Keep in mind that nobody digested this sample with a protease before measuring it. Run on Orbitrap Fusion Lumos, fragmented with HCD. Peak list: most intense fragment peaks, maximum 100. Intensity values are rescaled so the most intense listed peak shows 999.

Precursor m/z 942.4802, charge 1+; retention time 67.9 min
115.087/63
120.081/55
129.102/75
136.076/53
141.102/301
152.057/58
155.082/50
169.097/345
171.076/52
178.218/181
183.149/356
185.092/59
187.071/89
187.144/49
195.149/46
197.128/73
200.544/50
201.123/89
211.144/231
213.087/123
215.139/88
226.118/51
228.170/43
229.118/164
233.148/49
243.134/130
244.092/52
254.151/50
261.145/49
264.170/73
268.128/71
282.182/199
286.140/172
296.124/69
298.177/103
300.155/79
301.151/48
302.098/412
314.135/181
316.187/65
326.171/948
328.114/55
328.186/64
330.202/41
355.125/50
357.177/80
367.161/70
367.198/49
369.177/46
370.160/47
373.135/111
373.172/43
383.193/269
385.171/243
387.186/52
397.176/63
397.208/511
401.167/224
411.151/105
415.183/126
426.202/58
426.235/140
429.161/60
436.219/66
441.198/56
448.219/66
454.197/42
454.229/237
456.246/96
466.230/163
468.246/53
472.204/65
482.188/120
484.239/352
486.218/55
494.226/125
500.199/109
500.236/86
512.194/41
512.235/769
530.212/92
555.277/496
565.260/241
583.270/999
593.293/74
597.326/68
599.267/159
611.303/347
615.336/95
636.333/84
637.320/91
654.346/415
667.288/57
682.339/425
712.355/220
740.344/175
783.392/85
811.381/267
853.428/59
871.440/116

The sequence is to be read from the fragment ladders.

A neutral mass of 941.473 Da follows from the precursor at m/z 942.4802 with charge 1+.

b-ion ladder, read starting at the N-terminus, from a single proton (1.007):
b2 169.097: +168.090 = tentatively A + P, order unknown
b3 282.182: +113.085 = L/I
b4 397.208: +115.026 = D
b5 454.229: +57.021 = G
b6 583.270: +129.041 = E
b7 682.339: +99.069 = V
b8 811.381: +129.042 = E
Gap between the last b ion and the whole peptide (MH+, less water): 113.09 = L/I

That gives (168.090 Da)LDGEVEL; these steps do not settle the rest. Leu and Ile weigh the same, so both are written L.

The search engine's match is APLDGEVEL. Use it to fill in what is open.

168.090 Da is AP, whose residues add up to 168.090.
Calculated mass 941.471 Da; observed 941.473 Da.

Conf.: 99%
Ion assignments:
261.15  y2
871.44  y8
169.10  b2
282.18  b3
397.21  b4
454.23  b5
583.27  b6
682.34  b7
811.38  b8
243.13  y2-H2O
853.43  y8-H2O
436.22  b5-H2O
565.26  b6-H2O
141.10  a2
426.24  a5
555.28  a6
654.35  a7
783.39  a8
286.14  int(LDG)
302.10  int(DGE)
326.17  int(PLD)
383.19  int(PLDG)
401.17  int(DGEV)
415.18  int(LDGE)
512.24  int(PLDGE)
611.30  int(PLDGEV)